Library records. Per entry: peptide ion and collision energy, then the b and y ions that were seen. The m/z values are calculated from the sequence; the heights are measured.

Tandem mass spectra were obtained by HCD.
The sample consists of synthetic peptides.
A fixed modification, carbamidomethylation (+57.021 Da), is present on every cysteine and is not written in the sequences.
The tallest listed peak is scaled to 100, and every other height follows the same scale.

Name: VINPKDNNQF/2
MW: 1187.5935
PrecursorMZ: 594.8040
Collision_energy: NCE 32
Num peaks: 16
166.086 22 y(1)
213.160 100 b(2)
294.145 6 y(2)
327.203 34 b(3)
408.188 2 y(3)
431.706 2 y(7)^2
448.235 5 b(8)^2
512.265 2 b(9)^2
637.258 2 y(5)
765.353 17 y(6)
781.420 10 b(7)
862.405 77 y(7)
895.463 21 b(8)
976.448 53 y(8)
1023.522 4 b(9)
1089.532 3 y(9)

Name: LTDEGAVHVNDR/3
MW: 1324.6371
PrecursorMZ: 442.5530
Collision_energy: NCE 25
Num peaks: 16
175.119 6 y(1)
215.139 16 b(2)
320.662 8 y(5)^2
370.196 5 y(6)^2
404.189 7 y(3)
405.714 3 y(7)^2
434.225 23 y(8)^2
498.746 24 y(9)^2
503.257 11 y(4)
556.260 100 y(10)^2
606.784 88 y(11)^2
640.316 23 y(5)
739.385 8 y(6)
810.422 1 y(7)
867.443 5 y(8)
996.486 1 y(9)

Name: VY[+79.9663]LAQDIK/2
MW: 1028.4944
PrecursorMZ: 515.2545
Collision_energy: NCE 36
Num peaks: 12
147.113 43 y(1)
260.197 51 y(2)
343.105 100 b(2)
375.224 18 y(3)
456.189 38 b(3)
503.282 11 y(4)
527.227 18 b(4)
574.320 32 y(5)
655.285 3 b(5)
687.404 38 y(6)
770.312 3 b(6)
930.433 31 y(7)